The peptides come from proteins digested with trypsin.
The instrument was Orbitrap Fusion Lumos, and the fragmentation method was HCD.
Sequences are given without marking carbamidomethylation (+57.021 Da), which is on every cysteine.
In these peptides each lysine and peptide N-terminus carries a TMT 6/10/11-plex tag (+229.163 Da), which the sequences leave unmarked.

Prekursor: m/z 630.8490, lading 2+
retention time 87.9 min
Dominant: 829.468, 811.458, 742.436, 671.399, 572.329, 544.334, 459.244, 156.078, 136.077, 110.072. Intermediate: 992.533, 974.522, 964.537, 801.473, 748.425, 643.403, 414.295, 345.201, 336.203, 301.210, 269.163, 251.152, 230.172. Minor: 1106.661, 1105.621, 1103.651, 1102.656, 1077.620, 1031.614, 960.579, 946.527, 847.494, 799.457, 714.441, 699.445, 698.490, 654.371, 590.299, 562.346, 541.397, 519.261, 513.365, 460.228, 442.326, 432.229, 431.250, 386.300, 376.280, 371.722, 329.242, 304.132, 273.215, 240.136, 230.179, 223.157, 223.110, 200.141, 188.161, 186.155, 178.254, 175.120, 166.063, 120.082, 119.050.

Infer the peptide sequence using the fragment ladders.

Precursor neutral mass is 1259.683 Da (m/z 630.8490, charge state 2+).

y series | from C-terminus | start H2O + H+ (19.018):
y1 156.078: +137.060 = H
y2 269.163: +113.085 = L/I
y3 432.229: +163.066 = Y
y4 519.261: +87.032 = S
y5 590.299: +71.038 = A
Last y -> MH+ (whole peptide): 670.39 = a gap (residues unknown)

b-ion series, N-terminus onward, starting at 1.007 (a proton):
b1 345.201: +344.194 = D with the terminal +229.16
b2 459.244: +114.043 = N
b3 572.329: +113.085 = L/I
b4 671.399: +99.070 = V
b5 742.436: +71.037 = A
b6 829.468: +87.032 = S
b7 992.533: +163.065 = Y
b8 1105.621: +113.088 = L/I
Subtract the last b ion from the whole peptide (MH+, less water): 137.06 = H

With a calculated mass of 1259.671 Da, DNIVASYLH is the matched peptide. These steps cannot tell L from I.

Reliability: 99%
Interpreted peaks: {"imm(H)": 110.07, "imm(Y)": 136.08, "y1": 156.08, "tag ion": 230.17, "y2-18": 251.15, "y2": 269.16, "b1": 345.20, "a2": 431.25, "y3": 432.23, "b2": 459.24, "y4": 519.26, "a3": 544.33, "b3": 572.33, "y5": 590.30, "a4": 643.40, "b4-17": 654.37, "b4": 671.40, "a5": 714.44, "b5": 742.44, "a6": 801.47, "b6-18": 811.46, "b6": 829.47, "a7": 964.54, "b7-18": 974.52, "b7": 992.53, "a8": 1077.62, "b8": 1105.62}